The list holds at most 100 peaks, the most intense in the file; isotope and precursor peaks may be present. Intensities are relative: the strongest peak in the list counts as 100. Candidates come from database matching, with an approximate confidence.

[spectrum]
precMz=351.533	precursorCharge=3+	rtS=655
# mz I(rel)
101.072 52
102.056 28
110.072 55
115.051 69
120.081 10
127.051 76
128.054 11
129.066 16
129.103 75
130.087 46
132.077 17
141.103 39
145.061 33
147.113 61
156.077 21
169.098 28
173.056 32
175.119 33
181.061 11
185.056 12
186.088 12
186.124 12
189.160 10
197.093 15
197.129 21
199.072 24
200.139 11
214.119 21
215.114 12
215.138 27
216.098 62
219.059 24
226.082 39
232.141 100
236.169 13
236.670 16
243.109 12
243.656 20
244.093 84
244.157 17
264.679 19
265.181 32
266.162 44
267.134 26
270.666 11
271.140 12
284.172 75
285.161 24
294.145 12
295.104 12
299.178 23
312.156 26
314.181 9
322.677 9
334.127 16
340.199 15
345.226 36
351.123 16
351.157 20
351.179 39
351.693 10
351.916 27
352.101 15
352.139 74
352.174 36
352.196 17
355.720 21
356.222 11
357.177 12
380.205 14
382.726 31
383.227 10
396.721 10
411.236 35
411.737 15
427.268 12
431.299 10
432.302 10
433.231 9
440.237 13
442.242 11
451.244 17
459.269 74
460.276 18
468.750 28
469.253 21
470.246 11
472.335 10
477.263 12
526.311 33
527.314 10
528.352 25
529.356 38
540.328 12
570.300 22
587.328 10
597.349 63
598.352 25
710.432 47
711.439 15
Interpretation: VNEIAK[GG]HK
Conf.: high
Formula: C45H77N15O14
Matched intensity: 31%
Bonds covered: 7 of 7
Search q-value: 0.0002
Source protein: Dynactin subunit 2 (DCTN2, Q13561)
Protein's organism: Homo sapiens
Labelled peaks: 147.113 y1; 284.172 y2; 526.311 y3; 597.349 y4; 299.178 y4^2+; 710.432 y5; 355.720 y5^2+; 477.263 y7^2+; 214.119 b2; 129.103 y1-H2O; 130.087 y1-NH3; 266.162 y2-H2O; 411.236 y6-H2O^2+; 468.750 y7-NH3^2+; 197.093 b2-NH3; 186.124 a2; 357.177 internal-NEI; 427.268 internal-IAK[GG]; 451.244 internal-AK[GG]H; 102.056 immonium E; 110.072 immonium H; 356.222 y5^2+ isotope; 411.737 y6-H2O^2+ isotope; 469.253 y7-NH3^2+ isotope; 527.314 y3 isotope; 598.352 y4 isotope; 711.439 y5 isotope

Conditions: Derived from Homo sapiens. Sample conditions: strain: U2OS; material: cells; treatment: MG132 (proteasome inhibitor); dose: 10 µM; time: 4 h; medium: DMEM with 10% fetal bovine serum; extract: diGly (K-ε-GG) antibody enrichment; fraction: pool P1. enzyme=trypsin. Instrument used: Q Exactive. Fragmentation used: HCD.